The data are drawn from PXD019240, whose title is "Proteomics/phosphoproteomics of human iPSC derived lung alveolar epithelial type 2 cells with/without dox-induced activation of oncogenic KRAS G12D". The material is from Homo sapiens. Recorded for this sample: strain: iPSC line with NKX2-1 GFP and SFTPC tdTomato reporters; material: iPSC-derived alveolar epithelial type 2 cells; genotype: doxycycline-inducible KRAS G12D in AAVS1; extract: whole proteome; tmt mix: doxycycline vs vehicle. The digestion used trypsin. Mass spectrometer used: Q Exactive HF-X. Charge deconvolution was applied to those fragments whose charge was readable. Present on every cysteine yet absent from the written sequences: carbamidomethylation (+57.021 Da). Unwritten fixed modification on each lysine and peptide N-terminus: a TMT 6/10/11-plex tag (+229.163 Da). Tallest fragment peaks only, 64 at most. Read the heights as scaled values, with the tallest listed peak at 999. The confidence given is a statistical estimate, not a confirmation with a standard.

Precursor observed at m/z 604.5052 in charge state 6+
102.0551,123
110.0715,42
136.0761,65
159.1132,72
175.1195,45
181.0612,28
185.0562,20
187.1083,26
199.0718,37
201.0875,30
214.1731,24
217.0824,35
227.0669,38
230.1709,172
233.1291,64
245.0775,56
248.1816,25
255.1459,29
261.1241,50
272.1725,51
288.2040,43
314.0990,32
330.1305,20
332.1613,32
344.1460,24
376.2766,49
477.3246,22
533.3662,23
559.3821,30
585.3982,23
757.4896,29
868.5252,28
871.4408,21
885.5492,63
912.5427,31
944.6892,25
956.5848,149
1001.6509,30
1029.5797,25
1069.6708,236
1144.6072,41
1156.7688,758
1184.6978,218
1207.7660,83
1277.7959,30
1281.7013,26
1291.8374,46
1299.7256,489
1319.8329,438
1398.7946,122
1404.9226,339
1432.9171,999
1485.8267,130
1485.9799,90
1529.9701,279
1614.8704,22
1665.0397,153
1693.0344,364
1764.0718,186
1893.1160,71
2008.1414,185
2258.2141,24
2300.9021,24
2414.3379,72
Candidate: KKPDYLPYAEDESVDDLAQQKPR (prob. 99%)
Modified residues: only the fixed ones
Molecular formula: C151[13C]16H265N35[15N]4O49
Precursor mass error: +0.4 ppm
Bond coverage: 19 of 22
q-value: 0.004
Taxon: Homo sapiens
Order not fixed by the main ion series: K1-K2, P3-D4, Q20-K21
Matched peaks: y1 +R (175.12); y2 +P (272.17); y4 +QK (757.49); y5 +Q (885.55); y6 +A (956.58); y7 +L (1069.67); y8 +D (1184.70); y9 +D (1299.73); y10 +V (1398.79); y11 +S (1485.83); y12 +E (1614.87); b2 +KK (944.69); b4 +PD (1156.77); b5 +Y (1319.83); b6 +L (1432.92); b7 +P (1529.97); b8 +Y (1693.03); b9 +A (1764.07); b10 +E (1893.12); b11 +D (2008.14); y2-17 (255.15); y5-17 (868.53); a5 (1291.84); a6 (1404.92); a8 (1665.04); internal SV-28 (159.11); internal SV (187.11); internal ES-18 (199.07); internal AE (201.09); internal ES (217.08); internal ED-18 (227.07); internal PY-28 (233.13); internal ED (245.08); internal PY (261.12); internal VDD (330.13); internal PYA (332.16); internal DDL (344.15); imm E (102.06); imm Y (136.08); whole tag (230.17)